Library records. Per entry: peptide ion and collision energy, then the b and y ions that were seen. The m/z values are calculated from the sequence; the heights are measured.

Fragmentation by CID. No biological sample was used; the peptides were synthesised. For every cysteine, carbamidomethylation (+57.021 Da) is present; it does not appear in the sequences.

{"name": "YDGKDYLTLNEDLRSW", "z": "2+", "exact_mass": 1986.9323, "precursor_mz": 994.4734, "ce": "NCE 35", "ions": [[292.129, 2, "y2"], [336.119, 7, "b3"], [448.230, 75, "y3"], [464.214, 36, "b4"], [535.264, 21, "b9++"], [561.314, 483, "y4"], [567.283, 8, "y9++"], [579.241, 91, "b5"], [676.341, 115, "y5"], [705.357, 56, "y11++"], [714.320, 57, "b12++"], [742.304, 128, "b6"], [805.384, 106, "y6"], [826.918, 72, "y13++"], [848.912, 182, "b14++"], [855.388, 1000, "b7"], [855.428, 1000, "y14++"], [892.429, 238, "b15++"], [912.942, 118, "y15++"], [919.427, 349, "y7"], [956.436, 98, "b8"], [1032.511, 237, "y8"], [1069.520, 98, "b9"], [1133.559, 593, "y9"], [1183.563, 47, "b10"], [1246.643, 310, "y10"], [1312.606, 51, "b11"], [1409.706, 266, "y11"], [1427.633, 236, "b12"], [1524.733, 228, "y12"], [1540.717, 39, "b13"], [1696.818, 6, "b14"]]}

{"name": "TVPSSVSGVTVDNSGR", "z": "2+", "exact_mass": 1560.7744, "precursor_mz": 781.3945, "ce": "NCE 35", "ions": [[232.140, 1, "y2"], [319.172, 3, "y3"], [385.208, 1, "b4"], [433.215, 11, "y4"], [452.728, 1, "y9++"], [472.240, 2, "b5"], [496.244, 1, "y10++"], [545.778, 1, "y11++"], [548.242, 35, "y5"], [571.309, 14, "b6"], [589.294, 1, "y12++"], [632.810, 1, "y13++"], [647.311, 18, "y6"], [658.341, 10, "b7"], [681.336, 1000, "y14++"], [715.362, 7, "b8"], [730.871, 4, "y15++"], [748.358, 61, "y7"], [814.430, 22, "b9"], [847.427, 13, "y8"], [904.448, 41, "y9"], [915.478, 7, "b10"], [991.480, 60, "y10"], [1014.547, 9, "b11"], [1090.549, 10, "y11"], [1129.573, 6, "b12"], [1177.581, 7, "y12"], [1243.616, 2, "b13"], [1264.613, 3, "y13"], [1330.649, 2, "b14"], [1361.666, 33, "y14"], [1387.670, 2, "b15"]]}

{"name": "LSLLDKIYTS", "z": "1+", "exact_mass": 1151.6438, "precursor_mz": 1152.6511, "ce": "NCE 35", "ions": [[370.161, 2, "y3"], [427.292, 33, "b4"], [483.245, 2, "y4"], [542.318, 98, "b5"], [611.340, 74, "y5"], [670.413, 196, "b6"], [726.367, 45, "y6"], [783.497, 1000, "b7"], [839.451, 33, "y7"], [946.561, 643, "b8"], [952.535, 26, "y8"], [1039.567, 5, "y9"], [1047.609, 629, "b9"]]}